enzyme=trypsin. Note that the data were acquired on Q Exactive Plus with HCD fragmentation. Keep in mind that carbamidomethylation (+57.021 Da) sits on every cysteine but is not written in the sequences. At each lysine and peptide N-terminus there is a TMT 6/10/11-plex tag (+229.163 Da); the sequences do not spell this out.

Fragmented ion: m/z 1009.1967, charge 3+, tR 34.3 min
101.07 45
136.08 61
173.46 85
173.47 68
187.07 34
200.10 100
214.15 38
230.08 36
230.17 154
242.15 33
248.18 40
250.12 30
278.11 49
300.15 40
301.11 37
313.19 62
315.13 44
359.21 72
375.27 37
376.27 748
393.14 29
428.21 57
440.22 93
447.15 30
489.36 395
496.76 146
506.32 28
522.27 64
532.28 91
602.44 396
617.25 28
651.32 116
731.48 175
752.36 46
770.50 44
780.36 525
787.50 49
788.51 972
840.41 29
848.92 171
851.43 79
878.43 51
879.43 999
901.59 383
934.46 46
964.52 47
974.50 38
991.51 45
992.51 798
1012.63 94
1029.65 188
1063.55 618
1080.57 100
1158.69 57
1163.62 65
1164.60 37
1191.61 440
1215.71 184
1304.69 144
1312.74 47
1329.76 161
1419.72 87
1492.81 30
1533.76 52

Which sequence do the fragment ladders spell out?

A precursor at m/z 1009.1967 with charge 3+ means a neutral mass of 3024.568 Da.

y series read C-terminus first; origin at water plus a proton (19.018):
y1 376.27: +357.25 = K(+229.16)
y2 489.36: +113.09 = L/I
y3 602.44: +113.08 = L/I
y4 731.48: +129.04 = E
y5 788.51: +57.03 = G
y6 901.59: +113.08 = L/I
y7 1029.65: +128.06 = Q
y8 1158.69: +129.04 = E
y9 1215.71: +57.02 = G
y10 1329.76: +114.05 = N
y11 1492.81: +163.05 = Y
Going from the last y ion to the whole peptide (MH+): 1532.77 = a stretch that the mass alone does not identify

b ions read from the N-terminal end; the starting point is a proton (1.007):
b1 359.21: +358.20 = E with the terminal +229.16
b2 522.27: +163.06 = Y
b3 651.32: +129.05 = E
b4 780.36: +129.04 = E
b5 879.43: +99.07 = V
b6 992.51: +113.08 = L/I
b7 1063.55: +71.04 = A
b8 1191.61: +128.06 = Q
b9 1304.69: +113.08 = L/I
b10 1419.72: +115.03 = D
b11 1533.76: +114.04 = N

Peptide: EYEEVLAQIDNYNGEQLGELIK | calculated mass: 3024.570 Da. The masses do not tell L from I, so that choice is not read from the ladders.

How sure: 99%
Assignments: 101.07 = immonium Q, 136.08 = immonium Y, 187.07 = int. GE, 200.10 = int. AQ, 214.15 = int. QI-CO, 230.08 = int. DN, 230.17 = whole tag, 242.15 = int. QI, 250.12 = int. NY-CO, 278.11 = int. NY, 300.15 = int. LGE, 301.11 = int. NGE, 313.19 = int. LAQ, 315.13 = int. GEQ, 359.21 = b1, 376.27 = y1, 393.14 = int. DNY, 428.21 = int. AQID, 489.36 = y2, 506.32 = y7-H2O 2+, 522.27 = b2, 602.44 = y3, 651.32 = b3, 731.48 = y4, 752.36 = a4, 770.50 = y5-H2O, 780.36 = b4, 788.51 = y5, 851.43 = a5, 879.43 = b5, 901.59 = y6, 964.52 = a6, 974.50 = b6-H2O, 992.51 = b6, 1012.63 = y7-NH3, 1029.65 = y7, 1063.55 = b7, 1158.69 = y8, 1163.62 = a8, 1191.61 = b8, 1215.71 = y9, 1304.69 = b9, 1329.76 = y10, 1419.72 = b10, 1492.81 = y11, 1533.76 = b11